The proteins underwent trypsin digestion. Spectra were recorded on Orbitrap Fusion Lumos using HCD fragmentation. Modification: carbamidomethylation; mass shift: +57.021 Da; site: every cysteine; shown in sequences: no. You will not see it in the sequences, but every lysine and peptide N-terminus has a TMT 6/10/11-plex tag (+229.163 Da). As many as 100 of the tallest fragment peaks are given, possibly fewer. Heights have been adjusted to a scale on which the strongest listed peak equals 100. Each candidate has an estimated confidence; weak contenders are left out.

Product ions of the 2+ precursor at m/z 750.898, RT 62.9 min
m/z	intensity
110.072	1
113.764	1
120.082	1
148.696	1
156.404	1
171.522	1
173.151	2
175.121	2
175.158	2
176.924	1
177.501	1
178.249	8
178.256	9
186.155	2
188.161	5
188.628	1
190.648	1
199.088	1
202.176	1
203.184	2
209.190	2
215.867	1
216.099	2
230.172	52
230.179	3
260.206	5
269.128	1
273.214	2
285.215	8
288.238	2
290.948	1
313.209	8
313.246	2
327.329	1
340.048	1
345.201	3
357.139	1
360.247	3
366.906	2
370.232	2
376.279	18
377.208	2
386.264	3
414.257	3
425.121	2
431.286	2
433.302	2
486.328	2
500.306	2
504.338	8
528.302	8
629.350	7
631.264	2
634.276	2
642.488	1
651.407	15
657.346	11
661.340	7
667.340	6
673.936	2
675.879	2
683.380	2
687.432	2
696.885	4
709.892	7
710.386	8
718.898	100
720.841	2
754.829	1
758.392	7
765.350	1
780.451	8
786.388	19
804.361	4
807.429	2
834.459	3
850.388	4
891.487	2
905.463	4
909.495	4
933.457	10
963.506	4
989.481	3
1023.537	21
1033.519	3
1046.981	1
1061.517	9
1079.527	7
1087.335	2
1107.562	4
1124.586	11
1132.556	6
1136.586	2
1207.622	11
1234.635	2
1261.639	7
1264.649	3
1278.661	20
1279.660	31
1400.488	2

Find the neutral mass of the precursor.
M = (m/z − 1.00728) × 2 = 1499.781 Da.

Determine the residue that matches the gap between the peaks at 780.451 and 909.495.
The step is 129.044; glutamate (E) has residue mass 129.043 and matches it.

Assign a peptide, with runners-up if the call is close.
* M[+15.9949]TNEEFQK	near certain, 99%

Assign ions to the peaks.
mz,ion
718.898,parent-CH4SO^2+
230.172,tag ion
1023.537,y6
786.388,b5-CH4SO
376.279,y1
651.407,y3
1124.586,y7
657.346,b4-CH4SO
933.457,b6-CH4SO
1061.517,b7-CH4SO
504.338,y2
780.451,y4
528.302,b3-CH4SO
909.495,y5
1107.562,y7-NH3
850.388,b5
414.257,b2-CH4SO
891.487,y5-H2O
377.208,b1
486.328,y2-H2O
120.082,immonium F

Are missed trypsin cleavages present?
No.

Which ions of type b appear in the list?
b1 and b5.

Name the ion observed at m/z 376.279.
The ion observed at m/z 376.279 is y1. It represents the last residue (K), charge 1+.